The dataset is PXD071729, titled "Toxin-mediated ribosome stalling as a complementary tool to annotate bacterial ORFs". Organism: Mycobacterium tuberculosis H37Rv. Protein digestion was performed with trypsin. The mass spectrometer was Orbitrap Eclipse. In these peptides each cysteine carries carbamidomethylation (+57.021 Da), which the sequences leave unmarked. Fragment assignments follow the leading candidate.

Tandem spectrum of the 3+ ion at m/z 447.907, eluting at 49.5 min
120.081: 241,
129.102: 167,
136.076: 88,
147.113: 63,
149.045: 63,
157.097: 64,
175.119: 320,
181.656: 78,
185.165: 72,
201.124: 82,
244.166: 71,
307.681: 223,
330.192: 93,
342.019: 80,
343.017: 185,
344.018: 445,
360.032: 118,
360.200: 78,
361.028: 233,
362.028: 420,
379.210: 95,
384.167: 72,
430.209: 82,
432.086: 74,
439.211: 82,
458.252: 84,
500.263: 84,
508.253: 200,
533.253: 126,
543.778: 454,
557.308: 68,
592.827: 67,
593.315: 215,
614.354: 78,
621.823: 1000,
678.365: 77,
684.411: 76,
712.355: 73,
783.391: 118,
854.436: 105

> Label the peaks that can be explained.
175.119 [y(1) +R], 458.252 [y(3) +PW], 614.354 [y(4) +R], 307.681 [y(4)^2], 500.263 [y(8)^2], 543.778 [y(9)^2 +S], 593.315 [y(10)^2 +V], 621.823 [y(11)^2 +G], 157.097 [b(2) +VG], 712.355 [y(5)-NH3], 783.391 [y(6)-NH3], 854.436 [y(7)-NH3], 129.102 [a(2)]

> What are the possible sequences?
VGVSQAADRPWR (very high)

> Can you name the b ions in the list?
b2.

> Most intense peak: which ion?
That's y(11)^2 at m/z 621.823, in other words the last 11 residues (GVSQAADRPWR), charge 2+.

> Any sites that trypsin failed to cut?
It has none.